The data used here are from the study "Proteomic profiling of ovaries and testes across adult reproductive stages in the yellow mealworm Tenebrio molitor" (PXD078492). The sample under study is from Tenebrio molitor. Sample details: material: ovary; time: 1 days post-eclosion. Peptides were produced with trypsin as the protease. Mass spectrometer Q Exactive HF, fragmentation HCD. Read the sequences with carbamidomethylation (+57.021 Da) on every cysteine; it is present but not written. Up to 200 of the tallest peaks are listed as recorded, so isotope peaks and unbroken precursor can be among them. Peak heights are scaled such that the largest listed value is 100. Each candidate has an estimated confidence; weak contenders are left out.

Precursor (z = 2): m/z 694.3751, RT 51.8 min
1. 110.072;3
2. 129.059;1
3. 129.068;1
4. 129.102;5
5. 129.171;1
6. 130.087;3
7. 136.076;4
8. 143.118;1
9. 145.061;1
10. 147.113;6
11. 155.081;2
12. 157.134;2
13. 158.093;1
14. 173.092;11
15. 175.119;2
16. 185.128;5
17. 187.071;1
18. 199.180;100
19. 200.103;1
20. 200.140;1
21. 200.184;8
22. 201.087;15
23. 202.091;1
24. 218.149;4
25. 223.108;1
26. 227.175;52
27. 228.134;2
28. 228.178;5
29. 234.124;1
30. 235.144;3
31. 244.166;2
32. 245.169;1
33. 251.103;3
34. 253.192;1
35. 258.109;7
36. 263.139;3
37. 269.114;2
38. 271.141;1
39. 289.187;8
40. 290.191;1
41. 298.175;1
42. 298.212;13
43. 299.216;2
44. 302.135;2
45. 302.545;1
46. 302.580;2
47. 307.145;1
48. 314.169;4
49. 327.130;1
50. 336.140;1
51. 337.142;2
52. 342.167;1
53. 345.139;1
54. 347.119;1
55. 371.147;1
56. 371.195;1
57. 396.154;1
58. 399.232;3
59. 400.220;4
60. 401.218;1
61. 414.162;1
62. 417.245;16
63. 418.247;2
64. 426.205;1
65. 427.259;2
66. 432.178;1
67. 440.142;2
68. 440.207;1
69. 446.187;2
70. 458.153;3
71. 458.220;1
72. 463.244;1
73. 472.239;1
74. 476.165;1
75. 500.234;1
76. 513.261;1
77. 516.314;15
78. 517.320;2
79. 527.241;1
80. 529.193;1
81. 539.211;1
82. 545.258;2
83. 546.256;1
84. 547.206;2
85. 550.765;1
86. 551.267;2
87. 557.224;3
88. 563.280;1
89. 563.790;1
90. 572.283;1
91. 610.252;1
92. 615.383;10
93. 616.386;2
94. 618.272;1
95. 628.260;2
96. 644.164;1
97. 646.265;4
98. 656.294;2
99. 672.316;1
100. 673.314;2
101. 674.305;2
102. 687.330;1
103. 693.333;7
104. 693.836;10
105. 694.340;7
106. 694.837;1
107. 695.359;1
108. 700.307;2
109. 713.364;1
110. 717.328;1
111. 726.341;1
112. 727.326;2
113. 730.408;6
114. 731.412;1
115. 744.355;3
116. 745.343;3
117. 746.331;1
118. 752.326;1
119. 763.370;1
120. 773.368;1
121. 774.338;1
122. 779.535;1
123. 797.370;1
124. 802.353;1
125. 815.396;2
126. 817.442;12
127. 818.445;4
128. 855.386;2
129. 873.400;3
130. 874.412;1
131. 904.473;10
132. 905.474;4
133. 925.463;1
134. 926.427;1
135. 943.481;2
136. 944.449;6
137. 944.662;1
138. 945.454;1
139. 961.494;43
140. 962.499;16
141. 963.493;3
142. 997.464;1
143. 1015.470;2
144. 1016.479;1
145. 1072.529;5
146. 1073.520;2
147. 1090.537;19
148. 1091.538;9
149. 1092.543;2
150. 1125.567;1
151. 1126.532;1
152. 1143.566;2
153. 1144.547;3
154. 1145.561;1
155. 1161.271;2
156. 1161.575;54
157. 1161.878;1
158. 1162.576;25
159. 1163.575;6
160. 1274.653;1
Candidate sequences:
1. LIAEGSSDVVQAAK: almost certain, 99%
Modified residues: none | Molecular formula: C59H102N16O22 | Error: +0.1 ppm | Backbone bonds with an ion: 13 of 13 | Source protein: Uncharacterized protein (GEV33_009309, A0A8J6HF14) | Residues: 179-192
Peak annotations:
147.113  y1 +K
218.149  y2 +A
289.187  y3 +A
417.245  y4 +Q
516.314  y5 +V
615.383  y6 +V
730.408  y7 +D
817.442  y8 +S
904.473  y9 +S
961.494  y10 +G
1090.537  y11 +E
1161.575  y12 +A
1274.653  y13 +I
227.175  b2 +LI
298.212  b3 +A
427.259  b4 +E
773.368  b8
129.102  y1-18
130.087  y1-17
200.140  y2-18
399.232  y4-18
400.220  y4-17
943.481  y10-18
1072.529  y11-18
1143.566  y12-18
1144.547  y12-17
572.283  y12-18(2+)
199.180  a2
145.061  int GS
157.134  int IA-28
173.092  int AE-28
185.128  int IA
187.071  int EG
200.103  int QA
201.087  int AE
228.134  int VQ
258.109  int AEG
271.141  int QAA
302.135  int SDV
314.169  int IAE
345.139  int AEGS
347.119  int GSSD
371.195  int IAEG
200.184  a2 iso1
202.091  int AE iso1
228.178  b2 iso1
290.191  y3 iso1
299.216  b3 iso1
418.247  y4 iso1
517.320  y5 iso1
616.386  y6 iso1
731.412  y7 iso1
818.445  y8 iso1
905.474  y9 iso1
962.499  y10 iso1
1091.538  y11 iso1
1092.543  y11 iso2
1162.576  y12 iso1
1163.575  y12 iso2